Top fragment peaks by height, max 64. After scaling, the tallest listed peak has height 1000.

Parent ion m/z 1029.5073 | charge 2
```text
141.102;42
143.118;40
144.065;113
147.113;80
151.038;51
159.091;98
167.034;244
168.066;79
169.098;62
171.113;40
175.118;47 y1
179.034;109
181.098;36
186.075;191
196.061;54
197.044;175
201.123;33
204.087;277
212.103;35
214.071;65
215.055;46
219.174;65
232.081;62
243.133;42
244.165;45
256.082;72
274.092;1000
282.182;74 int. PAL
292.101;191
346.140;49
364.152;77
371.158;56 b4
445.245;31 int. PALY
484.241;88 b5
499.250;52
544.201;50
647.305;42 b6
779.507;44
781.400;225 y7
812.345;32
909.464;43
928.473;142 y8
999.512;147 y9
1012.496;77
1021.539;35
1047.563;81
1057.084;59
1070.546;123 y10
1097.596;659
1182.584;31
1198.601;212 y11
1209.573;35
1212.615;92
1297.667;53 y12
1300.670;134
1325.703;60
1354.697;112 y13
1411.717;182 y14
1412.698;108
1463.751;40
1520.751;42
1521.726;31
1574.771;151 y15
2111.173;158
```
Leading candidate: SDPALYGGVQAAFPGAFSFR, probability 0.99
Precursor mass error: -0.3 ppm | Intensity explained: 24% | From protein: Protein crumbs homolog 2 (CRB2, Q5IJ48) | Protein's organism: Homo sapiens

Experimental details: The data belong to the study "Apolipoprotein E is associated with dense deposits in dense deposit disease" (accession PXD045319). Sample from Homo sapiens. Recorded for this sample: material: laser-microdissected glomeruli (FFPE kidney biopsy); clinical group: C3 glomerulonephritis. enzyme=trypsin.